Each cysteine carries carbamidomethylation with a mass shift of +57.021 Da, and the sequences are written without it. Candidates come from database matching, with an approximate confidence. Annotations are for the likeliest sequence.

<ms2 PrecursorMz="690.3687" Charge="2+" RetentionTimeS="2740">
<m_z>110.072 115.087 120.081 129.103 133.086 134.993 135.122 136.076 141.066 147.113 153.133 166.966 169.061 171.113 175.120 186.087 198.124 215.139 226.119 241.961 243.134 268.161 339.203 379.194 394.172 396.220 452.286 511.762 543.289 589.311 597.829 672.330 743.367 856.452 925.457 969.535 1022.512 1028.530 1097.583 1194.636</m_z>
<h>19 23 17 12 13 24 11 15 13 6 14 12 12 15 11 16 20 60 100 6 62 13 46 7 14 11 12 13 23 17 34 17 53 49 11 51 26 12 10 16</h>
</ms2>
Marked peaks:
  153.133 y1 +K[+6.0201]
  268.161 y2 +D
  396.220 y3 +Q
  543.289 y4 +F
  672.330 y5 +E
  743.367 y6 +A
  856.452 y7 +L
  969.535 y8 +L
  1194.636 y10 +PQ
  597.829 y10(2+)
  186.087 b2 +AN
  135.122 y1-H2O
  379.194 y3-NH3
  589.311 y10-NH3(2+)
  169.061 b2-NH3
  394.172 b4-NH3
  198.124 int. PQ-CO
  226.119 int. PQ
  339.203 int. PQL
  452.286 int. PQLL
  120.081 immonium F
Candidates, best first:
  ANPQLLAEFQDK[+6.0201], 0.99
Molecular formula: C55[13C]6H96N16O20
Precursor error: +2.9 ppm
Intensity explained: 60%
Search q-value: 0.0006
Species: Mus musculus

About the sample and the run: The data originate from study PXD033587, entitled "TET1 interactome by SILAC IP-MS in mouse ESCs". Organism(s): Mus musculus. The study asks whether TET1 has catalytic activity-independent functions at bivalent genes in mouse embryonic stem cells by mapping its protein interactome. FLAG-tagged TET1 immunoprecipitates were compared with empty-vector immunoprecipitates by SILAC, in two label-swapped biological replicates. Conditions of this sample: material: embryonic stem cells; silac mix: Tet1 FLAG IP (light) vs empty vector IP (heavy). The protease used was trypsin. Spectra were acquired by HCD fragmentation; the instrument was LTQ Orbitrap Velos.